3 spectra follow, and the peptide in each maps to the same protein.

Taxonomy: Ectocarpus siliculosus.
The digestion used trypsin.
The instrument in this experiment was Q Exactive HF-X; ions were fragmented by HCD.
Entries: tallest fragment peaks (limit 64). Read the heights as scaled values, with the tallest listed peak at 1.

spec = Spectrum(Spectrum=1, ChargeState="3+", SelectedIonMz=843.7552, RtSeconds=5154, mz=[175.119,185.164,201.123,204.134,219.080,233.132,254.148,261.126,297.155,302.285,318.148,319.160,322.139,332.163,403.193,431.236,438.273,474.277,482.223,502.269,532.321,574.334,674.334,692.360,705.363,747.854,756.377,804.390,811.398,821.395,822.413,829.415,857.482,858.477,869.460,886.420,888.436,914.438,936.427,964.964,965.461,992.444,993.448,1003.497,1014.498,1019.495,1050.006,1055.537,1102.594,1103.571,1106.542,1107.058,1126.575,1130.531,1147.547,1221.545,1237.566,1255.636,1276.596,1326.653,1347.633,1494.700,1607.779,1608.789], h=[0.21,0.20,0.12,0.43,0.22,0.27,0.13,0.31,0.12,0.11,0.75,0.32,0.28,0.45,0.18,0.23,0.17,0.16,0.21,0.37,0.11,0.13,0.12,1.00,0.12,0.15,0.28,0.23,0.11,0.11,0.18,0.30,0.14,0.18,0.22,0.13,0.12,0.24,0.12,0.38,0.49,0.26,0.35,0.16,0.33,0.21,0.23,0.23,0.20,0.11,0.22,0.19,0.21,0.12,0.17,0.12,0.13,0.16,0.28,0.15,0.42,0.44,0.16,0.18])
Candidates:
#1 VAM[+15.9949]LAVTGYLFAEQW[+3.9949]HPLYDGK - 0.90
Peak assignments:
* 201.123 = int. VT
* 204.134 = y2
* 219.080 = int. AM[+15.9949]
* 233.132 = int. M[+15.9949]L-CO
* 254.148 = b3-CH4SO
* 261.126 = int. M[+15.9949]L
* 318.148 = b3
* 319.160 = y3
* 322.139 = int. TGY
* 332.163 = int. AM[+15.9949]L
* 431.236 = b4
* 438.273 = b5-CH4SO
* 474.277 = a5
* 482.223 = y4
* 502.269 = b5
* 692.360 = y6
* 747.854 = y12++
* 804.390 = y13++
* 829.415 = y7
* 858.477 = b9-CH4SO
* 914.438 = y15++
* 964.964 = y16++
* 965.461 = y16++ isotope
* 1014.498 = y17++
* 1019.495 = y8
* 1050.006 = y18++
* 1130.531 = y9-NH3
* 1147.547 = y9
* 1276.596 = y10
* 1347.633 = y11
* 1494.700 = y12
* 1607.779 = y13
* 1608.789 = y13 isotope

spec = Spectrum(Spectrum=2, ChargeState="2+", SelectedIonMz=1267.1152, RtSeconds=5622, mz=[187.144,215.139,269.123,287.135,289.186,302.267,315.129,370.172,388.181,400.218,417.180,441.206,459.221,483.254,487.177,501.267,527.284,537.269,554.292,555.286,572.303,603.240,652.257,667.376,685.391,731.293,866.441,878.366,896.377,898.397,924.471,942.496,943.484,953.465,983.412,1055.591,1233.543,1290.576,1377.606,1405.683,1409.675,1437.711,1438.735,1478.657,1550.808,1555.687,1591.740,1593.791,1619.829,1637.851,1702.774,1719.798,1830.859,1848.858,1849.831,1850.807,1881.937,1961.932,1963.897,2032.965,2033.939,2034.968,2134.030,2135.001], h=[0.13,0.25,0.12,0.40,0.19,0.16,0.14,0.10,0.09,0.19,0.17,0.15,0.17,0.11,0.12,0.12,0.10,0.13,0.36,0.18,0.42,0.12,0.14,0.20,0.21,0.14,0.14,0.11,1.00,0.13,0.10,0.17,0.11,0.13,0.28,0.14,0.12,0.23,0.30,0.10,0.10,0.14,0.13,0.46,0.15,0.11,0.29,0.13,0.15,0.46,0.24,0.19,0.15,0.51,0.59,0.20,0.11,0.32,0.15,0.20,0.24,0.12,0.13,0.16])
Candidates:
#1 LTGQTAIEQLTSGHLSPFGDGQ[+0.9840]GAF - 0.90
Peak assignments:
* 187.144 = a2
* 215.139 = b2
* 269.123 = int. TGQ-H2O
* 287.135 = int. TGQ
* 315.129 = int. GQ[+0.9840]GA
* 388.181 = int. TGQT
* 400.218 = b4
* 417.180 = int. PFGD
* 483.254 = b5-H2O
* 501.267 = b5
* 554.292 = b6-H2O
* 555.286 = b6-NH3
* 572.303 = b6
* 603.240 = int. PFGDGQ[+0.9840]
* 652.257 = y7
* 667.376 = b7-H2O
* 685.391 = b7
* 878.366 = y9-H2O
* 896.377 = y9
* 924.471 = b9-H2O
* 942.496 = b9
* 983.412 = y10
* 1233.543 = y12
* 1290.576 = y13
* 1377.606 = y14
* 1478.657 = y15
* 1550.808 = b15
* 1591.740 = y16
* 1619.829 = b16-H2O
* 1637.851 = b16
* 1702.774 = y17-NH3
* 1719.798 = y17
* 1848.858 = y18
* 1961.932 = y19
* 2032.965 = y20
* 2134.030 = y21

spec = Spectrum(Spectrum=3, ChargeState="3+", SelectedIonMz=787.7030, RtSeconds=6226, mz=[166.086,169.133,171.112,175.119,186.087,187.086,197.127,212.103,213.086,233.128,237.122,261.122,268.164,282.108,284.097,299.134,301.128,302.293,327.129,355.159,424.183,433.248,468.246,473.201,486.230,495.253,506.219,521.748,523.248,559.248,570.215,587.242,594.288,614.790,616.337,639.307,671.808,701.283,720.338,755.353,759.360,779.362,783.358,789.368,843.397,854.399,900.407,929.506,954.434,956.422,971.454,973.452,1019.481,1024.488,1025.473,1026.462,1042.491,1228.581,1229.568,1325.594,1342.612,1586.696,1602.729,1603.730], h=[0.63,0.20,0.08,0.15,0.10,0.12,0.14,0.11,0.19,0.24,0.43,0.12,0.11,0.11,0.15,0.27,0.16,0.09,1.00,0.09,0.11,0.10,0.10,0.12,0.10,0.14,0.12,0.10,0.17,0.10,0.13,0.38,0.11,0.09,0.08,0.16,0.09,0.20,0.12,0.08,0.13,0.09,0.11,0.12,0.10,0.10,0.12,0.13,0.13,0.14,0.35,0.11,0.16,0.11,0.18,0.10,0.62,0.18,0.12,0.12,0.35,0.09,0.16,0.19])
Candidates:
#1 APGELGNFGQAWNPYPDNPVAF - 0.99
Peak assignments:
* 166.086 = y1
* 237.122 = y2
* 268.164 = int. PVA
* 327.129 = int. PDN
* 355.159 = b4
* 424.183 = int. PDNP
* 468.246 = b5
* 473.201 = int. PYPD
* 523.248 = int. PDNPV
* 587.242 = int. PYPDN
* 594.288 = int. PDNPVA
* 639.307 = b7
* 759.360 = y7
* 843.397 = b9
* 954.434 = b10-NH3
* 971.454 = b10
* 1019.481 = y9
* 1024.488 = b11-H2O
* 1025.473 = b11-NH3
* 1042.491 = b11
* 1228.581 = b12
* 1325.594 = b13-NH3
* 1342.612 = b13
* 1602.729 = b15
* 1603.730 = b15 isotope

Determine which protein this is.
Light harvesting complex protein (LHCP29, D7FPU8).

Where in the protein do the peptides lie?
VAMLAVTGYLFAEQWHPLYDGK (84-105), APGELGNFGQAWNPYPDNPVAF (144-165), LTGQTAIEQLTSGHLSPFGDGQGAF (192-216).

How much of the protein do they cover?
Residue count: 69 covered of 216 total (32%).